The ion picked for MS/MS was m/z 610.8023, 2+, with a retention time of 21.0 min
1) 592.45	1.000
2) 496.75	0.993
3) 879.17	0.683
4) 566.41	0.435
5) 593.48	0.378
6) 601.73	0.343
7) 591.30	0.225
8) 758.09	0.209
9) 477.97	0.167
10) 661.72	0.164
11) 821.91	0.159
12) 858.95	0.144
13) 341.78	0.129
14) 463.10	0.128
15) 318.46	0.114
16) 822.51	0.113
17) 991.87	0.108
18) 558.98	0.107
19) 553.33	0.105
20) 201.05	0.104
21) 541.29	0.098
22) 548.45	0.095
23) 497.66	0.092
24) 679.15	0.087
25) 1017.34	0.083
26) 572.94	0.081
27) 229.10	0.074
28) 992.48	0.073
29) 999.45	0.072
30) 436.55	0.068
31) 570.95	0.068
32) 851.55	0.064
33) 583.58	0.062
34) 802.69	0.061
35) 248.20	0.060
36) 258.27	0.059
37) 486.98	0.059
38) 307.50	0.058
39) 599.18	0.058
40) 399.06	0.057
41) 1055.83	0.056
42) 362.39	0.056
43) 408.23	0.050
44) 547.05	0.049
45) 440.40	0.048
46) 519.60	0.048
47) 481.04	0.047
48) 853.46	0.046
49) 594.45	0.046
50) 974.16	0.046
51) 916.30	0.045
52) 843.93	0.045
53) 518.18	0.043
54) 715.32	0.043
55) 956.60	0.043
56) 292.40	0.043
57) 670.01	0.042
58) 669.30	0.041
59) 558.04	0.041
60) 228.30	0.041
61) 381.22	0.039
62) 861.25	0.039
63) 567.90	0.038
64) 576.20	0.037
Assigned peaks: 463.10 y5, 591.30 y6, 821.91 y8, 879.17 y9, 496.75 y10^2, 553.33 y11^2, 341.78 b3, 399.06 b4, 558.98 b5, 758.09 b7, 858.95 b8, 916.30 b9, 1017.34 b10, 572.94 y6-H2O, 861.25 y9-H2O, 974.16 y10-H2O, 201.05 a2, 601.73 prec-H2O^2
Candidate sequences:
1. DLLGC[+57.0215]AQTGTGK (0.99)
Mods: carbamidomethylation on C5
Monoisotopic mass: 1219.5867 Da
Mass error: +2.8 ppm
Protein's organism: Trichococcus patagoniensis
Order not shown by the fragments: G11-K12

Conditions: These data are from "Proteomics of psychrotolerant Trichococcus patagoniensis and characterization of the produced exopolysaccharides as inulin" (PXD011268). Organism: Trichococcus patagoniensis. Experimental condition: strain: DSM 18806T; material: cells; treatment: growth at 0 °C; extract: French press lysate, in-gel tryptic digest; fraction: gel slice c. Digestion enzyme: trypsin. Which instrument and fragmentation? LTQ Orbitrap and CID. Fragments were measured at unit resolution, so match them within 0.5 m/z.